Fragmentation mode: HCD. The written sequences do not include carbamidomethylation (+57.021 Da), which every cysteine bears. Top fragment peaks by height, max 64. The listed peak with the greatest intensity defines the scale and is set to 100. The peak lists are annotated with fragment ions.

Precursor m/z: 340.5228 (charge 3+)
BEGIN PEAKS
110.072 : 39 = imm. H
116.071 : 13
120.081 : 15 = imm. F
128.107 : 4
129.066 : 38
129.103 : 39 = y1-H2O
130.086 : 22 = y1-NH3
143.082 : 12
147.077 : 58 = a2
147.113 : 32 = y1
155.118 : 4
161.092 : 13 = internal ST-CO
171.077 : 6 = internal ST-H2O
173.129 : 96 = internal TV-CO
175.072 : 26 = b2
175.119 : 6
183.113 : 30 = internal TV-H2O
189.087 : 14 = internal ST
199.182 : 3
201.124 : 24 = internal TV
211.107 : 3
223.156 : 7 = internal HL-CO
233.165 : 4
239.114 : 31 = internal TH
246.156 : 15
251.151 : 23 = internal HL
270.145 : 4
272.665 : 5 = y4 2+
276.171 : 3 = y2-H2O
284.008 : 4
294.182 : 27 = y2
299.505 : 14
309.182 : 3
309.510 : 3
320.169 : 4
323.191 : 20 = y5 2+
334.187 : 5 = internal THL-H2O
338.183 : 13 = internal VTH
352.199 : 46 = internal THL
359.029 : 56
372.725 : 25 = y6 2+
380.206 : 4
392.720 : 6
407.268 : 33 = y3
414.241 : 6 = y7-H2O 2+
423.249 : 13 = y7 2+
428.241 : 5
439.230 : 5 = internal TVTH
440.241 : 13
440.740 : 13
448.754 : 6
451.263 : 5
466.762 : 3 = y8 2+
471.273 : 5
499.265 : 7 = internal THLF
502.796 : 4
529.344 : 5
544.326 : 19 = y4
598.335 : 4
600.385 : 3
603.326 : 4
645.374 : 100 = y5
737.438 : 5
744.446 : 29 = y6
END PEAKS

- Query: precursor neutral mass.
  That works out to 1018.547 Da: (m/z − 1.00728) × 3.

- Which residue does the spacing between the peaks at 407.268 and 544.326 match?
  Gap: 137.058 | Match: histidine (H) | Residue mass: 137.059

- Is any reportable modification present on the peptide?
  No modifications to list.

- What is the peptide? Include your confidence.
  SSTVTHLFK
Match confidence: confident
Runners-up: none found

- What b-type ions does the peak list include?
  b2.

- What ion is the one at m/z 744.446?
  m/z 744.446 represents y6, namely the last 6 residues (VTHLFK), charge 1+.

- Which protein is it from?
  Proteasome subunit alpha type-6 (PSMA6, P60900), residues 63 to 71.